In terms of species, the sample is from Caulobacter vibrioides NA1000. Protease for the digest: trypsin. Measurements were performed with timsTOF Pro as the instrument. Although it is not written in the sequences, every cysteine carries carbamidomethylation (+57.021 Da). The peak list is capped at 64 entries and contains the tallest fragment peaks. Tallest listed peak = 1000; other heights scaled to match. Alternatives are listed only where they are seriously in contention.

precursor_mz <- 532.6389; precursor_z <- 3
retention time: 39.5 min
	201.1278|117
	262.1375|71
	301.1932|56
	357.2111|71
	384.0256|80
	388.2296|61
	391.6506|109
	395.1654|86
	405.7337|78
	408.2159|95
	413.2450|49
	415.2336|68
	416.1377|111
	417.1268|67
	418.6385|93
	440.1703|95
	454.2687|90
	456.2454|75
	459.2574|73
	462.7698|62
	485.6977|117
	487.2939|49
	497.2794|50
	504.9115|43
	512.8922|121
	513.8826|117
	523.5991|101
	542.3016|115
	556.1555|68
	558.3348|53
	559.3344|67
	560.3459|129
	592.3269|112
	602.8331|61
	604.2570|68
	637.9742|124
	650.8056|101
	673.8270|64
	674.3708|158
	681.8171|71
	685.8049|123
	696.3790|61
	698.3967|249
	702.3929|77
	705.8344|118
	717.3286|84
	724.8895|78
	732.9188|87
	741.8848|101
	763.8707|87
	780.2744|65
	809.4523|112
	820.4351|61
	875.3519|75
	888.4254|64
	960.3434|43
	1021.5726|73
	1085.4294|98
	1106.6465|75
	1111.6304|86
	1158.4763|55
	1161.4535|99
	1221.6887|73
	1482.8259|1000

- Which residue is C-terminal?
  That is lysine (K).

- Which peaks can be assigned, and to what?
  262.1375,y(2)
559.3344,y(5)
674.3708,y(6)
698.3967,y(13)(2+)
1482.8259,y(14)
542.3016,b(5)
696.3790,b(7)
809.4523,b(8)
1221.6887,b(12)
357.2111,y(3)-H2O
732.9188,y(14)-H2O(2+)
602.8331,b(12)-NH3(2+)

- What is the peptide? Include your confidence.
  LSNARPGLIDALLDK
Certainty: 99%
Other candidates: none

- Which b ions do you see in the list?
  b5, b7, b8 and b12.

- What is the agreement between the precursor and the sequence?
  Against the calculated m/z of 532.6420, the error is -5.9 ppm.

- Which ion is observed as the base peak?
  The identity of the m/z 1482.8259 peak is y(14): the last 14 residues (SNARPGLIDALLDK), charge 1+.

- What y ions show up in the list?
  y2, y5, y6, y13 and y14.